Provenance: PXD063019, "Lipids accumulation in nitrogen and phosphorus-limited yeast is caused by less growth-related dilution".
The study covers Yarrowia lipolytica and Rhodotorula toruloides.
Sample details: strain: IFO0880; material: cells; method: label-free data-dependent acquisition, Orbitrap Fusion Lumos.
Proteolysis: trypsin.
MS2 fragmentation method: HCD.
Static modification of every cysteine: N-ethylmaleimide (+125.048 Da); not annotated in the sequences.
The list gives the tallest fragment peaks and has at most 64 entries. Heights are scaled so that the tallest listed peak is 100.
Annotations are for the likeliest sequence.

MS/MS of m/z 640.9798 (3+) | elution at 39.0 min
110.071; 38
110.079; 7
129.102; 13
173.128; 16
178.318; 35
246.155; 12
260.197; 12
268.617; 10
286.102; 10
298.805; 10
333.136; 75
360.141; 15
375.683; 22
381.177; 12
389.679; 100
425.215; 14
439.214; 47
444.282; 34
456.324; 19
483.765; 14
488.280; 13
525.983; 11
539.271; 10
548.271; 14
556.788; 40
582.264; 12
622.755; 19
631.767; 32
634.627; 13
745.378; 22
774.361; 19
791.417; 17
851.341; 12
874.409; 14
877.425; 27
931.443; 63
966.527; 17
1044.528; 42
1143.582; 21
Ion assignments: y(4)+ at 444.28 | y(7)+ +N(deam)GE at 745.38 | y(8)+ +E at 874.41 | y(9)+ +G at 931.44 | y(10)+ +L at 1044.53 | y(11)+ +V at 1143.58 | b(5)++ at 268.62 | b(6)++ +E at 333.14 | b(7)++ +I at 389.68 | b(8)+ +V at 877.43 | b(8)++ at 439.21 | y(1)-H2O+ at 129.10 | H immonium at 110.07
Potential peptides:
* HSSSHEIVLGEN(deam)GEPLSK (strong)
Calculated monoisotopic mass: 1919.9225 Da | Precursor error: -2.6 ppm | Share of listed intensity explained: 54% | Cleavages seen: 8 of 17 | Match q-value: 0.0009 | Observed mass: 1919.918 Da